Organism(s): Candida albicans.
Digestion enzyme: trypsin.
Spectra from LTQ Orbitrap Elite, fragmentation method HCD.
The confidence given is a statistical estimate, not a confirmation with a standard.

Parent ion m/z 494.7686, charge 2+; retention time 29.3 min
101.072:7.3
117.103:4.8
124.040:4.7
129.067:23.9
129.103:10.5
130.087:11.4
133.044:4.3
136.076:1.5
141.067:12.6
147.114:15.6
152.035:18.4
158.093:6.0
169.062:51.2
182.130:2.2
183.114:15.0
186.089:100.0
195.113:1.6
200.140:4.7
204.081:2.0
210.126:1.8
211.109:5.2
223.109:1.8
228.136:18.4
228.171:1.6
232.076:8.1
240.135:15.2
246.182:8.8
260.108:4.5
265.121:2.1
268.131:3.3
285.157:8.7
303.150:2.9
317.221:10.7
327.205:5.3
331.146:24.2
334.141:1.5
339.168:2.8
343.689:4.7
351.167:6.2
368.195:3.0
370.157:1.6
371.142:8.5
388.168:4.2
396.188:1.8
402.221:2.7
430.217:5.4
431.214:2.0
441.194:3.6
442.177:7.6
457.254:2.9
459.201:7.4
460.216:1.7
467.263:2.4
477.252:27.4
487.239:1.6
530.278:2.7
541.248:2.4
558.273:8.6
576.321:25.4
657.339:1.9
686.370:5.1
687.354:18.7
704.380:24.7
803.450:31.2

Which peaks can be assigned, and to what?
  147.114 y1 +K
  246.182 y2 +V
  317.221 y3 +A
  477.252 y4 +C[Carbamidomethyl]
  576.321 y5 +V
  704.380 y6 +Q
  803.450 y7 +V
  186.089 b2 +GQ
  285.157 b3 +V
  129.103 y1-H2O
  130.087 y1-NH3
  228.171 y2-H2O
  687.354 y6-NH3
  169.062 b2-NH3
  268.131 b3-NH3
  396.188 b4-NH3
  158.093 a2
  200.140 internal-QV-CO
  204.081 internal-C[Carbamidomethyl]A-CO
  228.136 internal-QV
  232.076 internal-C[Carbamidomethyl]A
  260.108 internal-VC[Carbamidomethyl]
  327.205 internal-VQV
  331.146 internal-VC[Carbamidomethyl]A
  388.168 internal-QVC[Carbamidomethyl]
  430.217 internal-VC[Carbamidomethyl]AV
  459.201 internal-QVC[Carbamidomethyl]A
  487.239 internal-VQVC[Carbamidomethyl]
  101.072 immonium Q
  133.044 immonium C(cam)

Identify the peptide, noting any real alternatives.
GQVQVC[Carbamidomethyl]AVK
Reliability: 99%

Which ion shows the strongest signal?
The peak at m/z 186.089 is b2: the first 2 residues (GQ), charge 1+.

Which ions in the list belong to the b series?
b2 and b3.